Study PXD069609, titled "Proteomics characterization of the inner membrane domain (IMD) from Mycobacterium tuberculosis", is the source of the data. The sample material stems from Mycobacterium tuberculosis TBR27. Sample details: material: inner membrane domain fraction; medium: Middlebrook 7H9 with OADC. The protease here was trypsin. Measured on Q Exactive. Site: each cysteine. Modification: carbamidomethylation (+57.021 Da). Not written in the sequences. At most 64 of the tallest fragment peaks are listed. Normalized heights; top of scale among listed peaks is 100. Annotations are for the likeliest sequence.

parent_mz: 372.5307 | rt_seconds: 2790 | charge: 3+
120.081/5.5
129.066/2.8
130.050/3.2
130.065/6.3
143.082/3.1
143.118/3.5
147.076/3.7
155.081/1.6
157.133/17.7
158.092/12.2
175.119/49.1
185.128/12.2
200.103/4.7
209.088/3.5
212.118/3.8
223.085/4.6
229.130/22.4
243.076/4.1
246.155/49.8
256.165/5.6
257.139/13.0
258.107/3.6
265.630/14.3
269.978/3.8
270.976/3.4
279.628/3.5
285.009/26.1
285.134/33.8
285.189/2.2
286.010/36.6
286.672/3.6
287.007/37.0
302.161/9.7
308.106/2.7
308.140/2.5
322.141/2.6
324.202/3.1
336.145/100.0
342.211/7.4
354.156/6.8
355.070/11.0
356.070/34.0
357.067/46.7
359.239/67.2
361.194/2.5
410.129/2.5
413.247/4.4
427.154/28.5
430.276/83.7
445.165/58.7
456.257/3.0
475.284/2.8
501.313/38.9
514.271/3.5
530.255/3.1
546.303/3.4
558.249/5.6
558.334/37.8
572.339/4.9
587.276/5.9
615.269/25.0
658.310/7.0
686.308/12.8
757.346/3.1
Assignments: 175.12 [y1 +R] | 246.16 [y2 +A] | 359.24 [y3 +L] | 430.28 [y4 +A] | 501.31 [y5 +A] | 558.33 [y6 +G] | 285.13 [b2 +HF] | 445.17 [b3 +C] | 223.09 [b3++] | 558.25 [b4 +L] | 279.63 [b4++] | 615.27 [b5 +G] | 308.14 [b5++] | 686.31 [b6 +A] | 757.35 [b7 +A] | 158.09 [y1-NH3] | 229.13 [y2-NH3] | 342.21 [y3-NH3] | 413.25 [y4-NH3] | 427.15 [b3-H2O] | 257.14 [a2] | 530.26 [a4] | 587.28 [a5] | 658.31 [a6] | 129.07 [GA internal] | 143.08 [AA internal] | 157.13 [AL-CO internal] | 185.13 [AL internal] | 200.10 [GAA internal] | 256.17 [AAL internal] | 308.11 [FC internal] | 120.08 [imm(F)]
Candidate: HFCLGAALAR (prob. 99%)
Molecular formula: C49H78N16O12S
Intensity explained: 62%
Taxon: Mycobacterium tuberculosis
Neutral mass: 1114.570 Da
Order not shown by the fragments: H1-F2